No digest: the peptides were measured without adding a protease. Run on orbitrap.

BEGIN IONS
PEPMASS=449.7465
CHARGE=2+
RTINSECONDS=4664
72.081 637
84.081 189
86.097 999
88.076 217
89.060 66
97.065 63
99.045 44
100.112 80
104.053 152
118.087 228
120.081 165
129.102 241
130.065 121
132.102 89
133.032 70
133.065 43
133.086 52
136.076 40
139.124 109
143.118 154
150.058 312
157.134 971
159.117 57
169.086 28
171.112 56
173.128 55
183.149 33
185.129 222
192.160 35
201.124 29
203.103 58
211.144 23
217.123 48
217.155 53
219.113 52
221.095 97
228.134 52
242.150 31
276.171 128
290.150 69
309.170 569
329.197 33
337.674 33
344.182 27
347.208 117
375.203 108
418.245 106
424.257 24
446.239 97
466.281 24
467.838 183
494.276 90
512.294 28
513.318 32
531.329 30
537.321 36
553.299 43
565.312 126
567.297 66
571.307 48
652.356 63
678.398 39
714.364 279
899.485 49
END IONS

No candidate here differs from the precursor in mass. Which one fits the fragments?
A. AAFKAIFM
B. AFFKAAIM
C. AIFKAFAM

Result: C, AIFKAFAM. b and y ion matches: 3 for A, 4 for B and 7 for C.

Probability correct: 0.98
Annotation: 150.058 (y1), 221.095 (y2), 567.297 (y5), 714.364 (y6), 185.129 (b2), 531.329 (b5), 678.398 (b6), 513.318 (b5-H2O), 157.134 (a2), 290.150 (internal AFA), 347.208 (internal FKA), 418.245 (internal KAFA), 494.276 (internal FKAF), 84.081 (imm K-NH3), 86.097 (imm L/I), 104.053 (imm M), 120.081 (imm F)